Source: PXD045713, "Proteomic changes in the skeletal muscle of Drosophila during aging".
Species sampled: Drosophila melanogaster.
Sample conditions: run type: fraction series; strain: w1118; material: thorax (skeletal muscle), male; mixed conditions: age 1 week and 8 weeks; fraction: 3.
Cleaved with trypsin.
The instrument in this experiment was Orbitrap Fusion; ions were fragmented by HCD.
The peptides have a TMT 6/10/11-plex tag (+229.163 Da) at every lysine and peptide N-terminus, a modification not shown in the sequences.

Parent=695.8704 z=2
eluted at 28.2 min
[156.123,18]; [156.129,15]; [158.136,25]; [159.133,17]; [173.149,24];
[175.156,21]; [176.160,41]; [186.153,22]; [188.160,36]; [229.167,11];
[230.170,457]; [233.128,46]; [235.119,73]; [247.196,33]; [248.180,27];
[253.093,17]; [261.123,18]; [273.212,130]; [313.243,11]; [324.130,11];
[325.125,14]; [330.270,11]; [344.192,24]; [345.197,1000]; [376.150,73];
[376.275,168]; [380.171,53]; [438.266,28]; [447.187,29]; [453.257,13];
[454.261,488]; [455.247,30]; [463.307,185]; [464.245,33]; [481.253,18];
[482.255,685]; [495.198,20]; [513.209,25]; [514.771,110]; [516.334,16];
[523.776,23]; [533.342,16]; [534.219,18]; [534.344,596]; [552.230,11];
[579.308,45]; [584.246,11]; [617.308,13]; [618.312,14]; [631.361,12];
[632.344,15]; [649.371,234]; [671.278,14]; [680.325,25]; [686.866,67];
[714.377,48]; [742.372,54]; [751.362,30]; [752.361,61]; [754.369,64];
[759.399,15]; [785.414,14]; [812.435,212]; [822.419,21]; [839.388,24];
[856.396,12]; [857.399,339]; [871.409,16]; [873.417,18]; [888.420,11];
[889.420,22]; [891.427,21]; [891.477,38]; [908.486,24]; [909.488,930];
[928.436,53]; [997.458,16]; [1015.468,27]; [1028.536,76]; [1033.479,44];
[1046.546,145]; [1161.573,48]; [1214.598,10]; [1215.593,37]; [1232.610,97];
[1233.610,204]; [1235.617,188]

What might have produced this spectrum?
DHPYDASK (almost certain)

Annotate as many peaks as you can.
230.170 → whole tag
233.128 → internal PY-CO
235.119 → internal HP
261.123 → internal PY
345.197 → b(1)
376.150 → internal PYD
376.275 → y(1)
447.187 → internal PYDA
454.261 → a(2)
455.247 → y(6)(2+)
463.307 → y(2)
464.245 → b(2)-H2O
482.255 → b(2)
513.209 → internal HPYD
514.771 → y(7)-H2O(2+)
516.334 → y(3)-H2O
523.776 → y(7)(2+)
534.219 → internal PYDAS
534.344 → y(3)
579.308 → b(3)
631.361 → y(4)-H2O
632.344 → y(4)-NH3
649.371 → y(4)
686.866 → p-H2O(2+)
714.377 → a(4)
742.372 → b(4)
812.435 → y(5)
839.388 → b(5)-H2O
857.399 → b(5)
891.477 → y(6)-H2O
909.488 → y(6)
928.436 → b(6)
997.458 → b(7)-H2O
1015.468 → b(7)
1028.536 → y(7)-H2O
1046.546 → y(7)

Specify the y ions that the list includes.
y1, y2, y3, y4, y5, y6 and y7.

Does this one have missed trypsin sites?
The peptide contains none.

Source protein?
V-type proton ATPase subunit F 1 (Vha14-1, Q24583), residues 99 to 106.